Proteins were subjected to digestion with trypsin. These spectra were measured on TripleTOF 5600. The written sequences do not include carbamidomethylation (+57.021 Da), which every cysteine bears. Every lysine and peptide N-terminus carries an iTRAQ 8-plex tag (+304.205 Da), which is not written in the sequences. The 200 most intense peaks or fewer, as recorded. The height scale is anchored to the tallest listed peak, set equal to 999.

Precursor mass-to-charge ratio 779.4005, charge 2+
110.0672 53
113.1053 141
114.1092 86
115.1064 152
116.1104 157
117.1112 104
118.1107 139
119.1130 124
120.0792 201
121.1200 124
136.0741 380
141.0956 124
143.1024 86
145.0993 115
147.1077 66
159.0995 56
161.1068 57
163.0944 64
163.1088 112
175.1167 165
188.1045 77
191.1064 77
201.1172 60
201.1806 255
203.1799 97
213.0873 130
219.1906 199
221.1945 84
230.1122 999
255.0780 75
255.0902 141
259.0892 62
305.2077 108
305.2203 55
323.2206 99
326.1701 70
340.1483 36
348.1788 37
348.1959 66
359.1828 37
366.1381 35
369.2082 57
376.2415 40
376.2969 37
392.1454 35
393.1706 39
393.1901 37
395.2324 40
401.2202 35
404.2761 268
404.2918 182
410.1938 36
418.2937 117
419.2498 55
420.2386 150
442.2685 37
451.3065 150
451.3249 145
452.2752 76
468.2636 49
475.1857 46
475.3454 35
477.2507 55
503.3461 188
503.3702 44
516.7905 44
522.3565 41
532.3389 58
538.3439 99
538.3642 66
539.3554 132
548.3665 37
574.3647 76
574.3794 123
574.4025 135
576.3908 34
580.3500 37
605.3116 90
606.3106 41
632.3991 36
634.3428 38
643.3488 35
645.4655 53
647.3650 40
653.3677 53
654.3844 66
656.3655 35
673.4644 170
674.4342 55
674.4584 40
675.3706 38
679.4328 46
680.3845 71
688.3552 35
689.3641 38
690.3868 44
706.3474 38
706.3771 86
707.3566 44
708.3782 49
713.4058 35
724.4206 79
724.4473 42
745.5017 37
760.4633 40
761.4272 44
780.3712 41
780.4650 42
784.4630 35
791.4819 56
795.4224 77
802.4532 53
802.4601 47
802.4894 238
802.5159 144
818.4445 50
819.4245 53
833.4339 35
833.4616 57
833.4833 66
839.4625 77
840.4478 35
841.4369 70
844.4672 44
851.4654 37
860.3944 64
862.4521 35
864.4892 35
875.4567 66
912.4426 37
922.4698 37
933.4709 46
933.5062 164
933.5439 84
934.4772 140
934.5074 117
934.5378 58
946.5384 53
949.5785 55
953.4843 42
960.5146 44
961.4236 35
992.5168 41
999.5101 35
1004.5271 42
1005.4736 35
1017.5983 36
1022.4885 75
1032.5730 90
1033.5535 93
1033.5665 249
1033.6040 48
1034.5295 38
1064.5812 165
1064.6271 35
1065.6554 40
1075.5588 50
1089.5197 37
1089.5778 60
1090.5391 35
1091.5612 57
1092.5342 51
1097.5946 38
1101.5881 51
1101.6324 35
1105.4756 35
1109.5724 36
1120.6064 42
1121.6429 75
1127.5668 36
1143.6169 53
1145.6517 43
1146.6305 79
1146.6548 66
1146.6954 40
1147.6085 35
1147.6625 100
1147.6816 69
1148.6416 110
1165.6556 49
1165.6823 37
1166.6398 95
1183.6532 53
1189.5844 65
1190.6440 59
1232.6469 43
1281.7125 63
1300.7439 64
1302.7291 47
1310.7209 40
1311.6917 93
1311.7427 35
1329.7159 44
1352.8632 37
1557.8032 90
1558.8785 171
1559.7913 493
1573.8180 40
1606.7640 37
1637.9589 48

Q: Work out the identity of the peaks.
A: y2 +PN at 230.1122 | y3 +Y at 393.1706 | b1 +V at 404.2761 | b2 +V at 503.3461 | b3 +A at 574.3794 | b5 +VE at 802.4894 | b7 +FD at 1064.5812 | y2-NH3 at 213.0873 | b8-H2O at 1147.6085 | a2 at 475.3454 | prec at 1557.8032 | immonium Y at 136.0741 | tag ion at 305.2077 | reporter ion at 113.1053 | reporter ion at 114.1092 | reporter ion at 115.1064 | reporter ion at 116.1104 | reporter ion at 117.1112 | reporter ion at 118.1107 | reporter ion at 119.1130 | reporter ion at 121.1200

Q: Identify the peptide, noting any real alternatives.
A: VVAVEFDTYPN (99%)

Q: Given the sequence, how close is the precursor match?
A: The expected m/z is 779.4087, making the error -10.6 ppm.

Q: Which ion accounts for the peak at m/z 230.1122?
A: The identity of the m/z 230.1122 peak is y2: the last 2 residues (PN), charge 1+.